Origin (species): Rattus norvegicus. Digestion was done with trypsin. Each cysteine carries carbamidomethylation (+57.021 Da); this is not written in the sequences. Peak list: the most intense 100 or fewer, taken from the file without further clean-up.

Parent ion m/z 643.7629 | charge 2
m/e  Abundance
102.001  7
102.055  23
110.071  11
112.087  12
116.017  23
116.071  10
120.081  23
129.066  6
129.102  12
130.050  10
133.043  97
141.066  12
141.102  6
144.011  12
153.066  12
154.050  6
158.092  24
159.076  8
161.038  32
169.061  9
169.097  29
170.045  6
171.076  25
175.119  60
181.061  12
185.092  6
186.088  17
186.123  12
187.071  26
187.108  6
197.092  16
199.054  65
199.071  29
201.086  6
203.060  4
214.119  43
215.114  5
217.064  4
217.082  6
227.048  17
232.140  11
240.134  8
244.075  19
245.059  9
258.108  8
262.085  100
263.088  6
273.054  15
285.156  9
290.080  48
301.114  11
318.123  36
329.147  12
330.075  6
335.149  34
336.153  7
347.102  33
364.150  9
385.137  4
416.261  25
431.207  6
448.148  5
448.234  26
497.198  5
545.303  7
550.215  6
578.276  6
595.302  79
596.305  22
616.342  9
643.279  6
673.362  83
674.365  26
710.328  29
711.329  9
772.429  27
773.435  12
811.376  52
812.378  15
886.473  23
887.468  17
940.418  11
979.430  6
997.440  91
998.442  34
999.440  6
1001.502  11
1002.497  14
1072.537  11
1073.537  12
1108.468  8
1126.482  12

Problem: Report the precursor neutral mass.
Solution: Computed: 1285.511 Da. Method: (m/z − 1.00728) × 2.

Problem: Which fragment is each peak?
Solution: imm E = 102.055; imm R-NH3 = 112.087; imm F = 120.081; a1 = 133.043; y1-NH3 = 158.092; int EG-CO = 159.076; int EG-H2O = 169.061; y1 = 175.119; int EG = 187.071; int TD-H2O = 199.071; int TD = 217.082; a2 = 262.085; a2 isotope = 263.088; b2 = 290.080; y2-NH3 = 318.123; y2 = 335.149; y2 isotope = 336.153; b3 = 347.102; int TDF = 364.150; y3-NH3 = 431.207; y3 = 448.234; y4-NH3 = 578.276; y4 = 595.302; y4 isotope = 596.305; y5 = 710.328; y5 isotope = 711.329; y6 = 811.376; y6 isotope = 812.378; y7 = 940.418; y8-H2O = 979.430; y8 = 997.440; y8 isotope = 998.442; y8 2nd isotope = 999.440; y9-H2O = 1108.468; y9 = 1126.482

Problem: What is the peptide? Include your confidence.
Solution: CEGETDFICR
Reliability: 0.99